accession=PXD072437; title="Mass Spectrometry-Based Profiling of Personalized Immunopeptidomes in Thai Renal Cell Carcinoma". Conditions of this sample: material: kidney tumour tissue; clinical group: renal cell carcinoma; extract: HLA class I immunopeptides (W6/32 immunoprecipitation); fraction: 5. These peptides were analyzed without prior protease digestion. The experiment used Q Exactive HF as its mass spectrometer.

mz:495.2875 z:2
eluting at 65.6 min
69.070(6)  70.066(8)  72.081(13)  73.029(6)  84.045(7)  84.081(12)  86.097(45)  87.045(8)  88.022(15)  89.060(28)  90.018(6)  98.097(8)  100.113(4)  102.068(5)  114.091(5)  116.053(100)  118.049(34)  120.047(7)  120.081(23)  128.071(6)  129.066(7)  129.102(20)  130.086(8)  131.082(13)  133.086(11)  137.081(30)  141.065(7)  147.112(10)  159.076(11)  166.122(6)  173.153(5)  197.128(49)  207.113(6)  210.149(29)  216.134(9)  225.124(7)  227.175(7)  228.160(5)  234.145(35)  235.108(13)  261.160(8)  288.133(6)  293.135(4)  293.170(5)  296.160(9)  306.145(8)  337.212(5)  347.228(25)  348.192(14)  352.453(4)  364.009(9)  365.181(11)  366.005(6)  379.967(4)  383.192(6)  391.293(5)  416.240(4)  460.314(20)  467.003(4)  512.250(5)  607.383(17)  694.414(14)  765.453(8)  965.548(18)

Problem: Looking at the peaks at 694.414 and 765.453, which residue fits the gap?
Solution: Delta = 71.039; match: alanine (A) (residue mass 71.037).

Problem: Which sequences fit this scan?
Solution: [Gln->pyro-Glu]-QIASFLLSK
Conf.: 99%

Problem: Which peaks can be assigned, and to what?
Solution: y(1) = 147.112, y(2) = 234.145, y(3) = 347.228, y(4) = 460.314, y(5) = 607.383, y(6) = 694.414, y(7) = 765.453, b(2) = 225.124, b(3) = 296.160, b(4) = 383.192, y(1)-H2O = 129.102, y(1)-NH3 = 130.086, y(2)-H2O = 216.134, b(2)-H2O = 207.113, b(4)-H2O = 365.181, b(5)-H2O = 512.250, a(1) = 84.045, a(2) = 197.128, ASF-H2O internal = 288.133, ASF internal = 306.145, SFL internal = 348.192, imm(K-NH3) = 84.081, imm(L/I) = 86.097, imm(F) = 120.081

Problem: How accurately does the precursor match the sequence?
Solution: Referenced to the computed m/z of 495.2869, the error is +1.1 ppm.

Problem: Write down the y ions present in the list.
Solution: y1, y2, y3, y4, y5, y6 and y7.

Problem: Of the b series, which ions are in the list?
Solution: b2, b3 and b4.